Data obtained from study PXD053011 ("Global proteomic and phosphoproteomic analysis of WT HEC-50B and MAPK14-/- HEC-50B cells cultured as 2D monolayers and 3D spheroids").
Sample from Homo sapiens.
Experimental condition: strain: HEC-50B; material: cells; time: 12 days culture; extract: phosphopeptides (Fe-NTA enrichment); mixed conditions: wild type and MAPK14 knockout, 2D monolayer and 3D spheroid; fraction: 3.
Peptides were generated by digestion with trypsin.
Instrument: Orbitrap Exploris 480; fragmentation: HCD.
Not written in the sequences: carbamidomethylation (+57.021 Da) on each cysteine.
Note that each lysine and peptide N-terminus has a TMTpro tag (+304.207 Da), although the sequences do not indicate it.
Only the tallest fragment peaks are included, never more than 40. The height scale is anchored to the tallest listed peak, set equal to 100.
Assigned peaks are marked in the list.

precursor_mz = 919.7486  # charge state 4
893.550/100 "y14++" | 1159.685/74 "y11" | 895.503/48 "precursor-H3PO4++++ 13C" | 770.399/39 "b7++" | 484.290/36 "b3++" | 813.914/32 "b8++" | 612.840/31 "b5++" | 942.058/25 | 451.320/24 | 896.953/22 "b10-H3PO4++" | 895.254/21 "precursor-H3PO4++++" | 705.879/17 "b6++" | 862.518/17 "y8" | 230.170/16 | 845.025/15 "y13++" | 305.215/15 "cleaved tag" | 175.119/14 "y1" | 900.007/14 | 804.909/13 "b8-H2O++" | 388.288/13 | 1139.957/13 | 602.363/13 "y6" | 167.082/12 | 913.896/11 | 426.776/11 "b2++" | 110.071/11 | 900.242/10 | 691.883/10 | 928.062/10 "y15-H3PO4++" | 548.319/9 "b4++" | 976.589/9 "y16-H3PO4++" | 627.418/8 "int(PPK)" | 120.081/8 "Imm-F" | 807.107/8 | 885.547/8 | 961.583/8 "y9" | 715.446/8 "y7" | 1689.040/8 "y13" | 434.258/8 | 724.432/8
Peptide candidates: {"KDDQEWESPS[+79.9663]PPKPTVFISGVIAR": "98%"}
Mods: phosphorylation on S10 | Elemental formula: C145[13C]21H263N34[15N]6O50P | Calculated mass: 3674.9531 Da | Mass error: +3.3 ppm | Explained intensity: 75% | Backbone bonds with an ion: 15 of 23 | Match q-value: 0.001 | Organism: Homo sapiens | Cleavage: one end was not made by the enzyme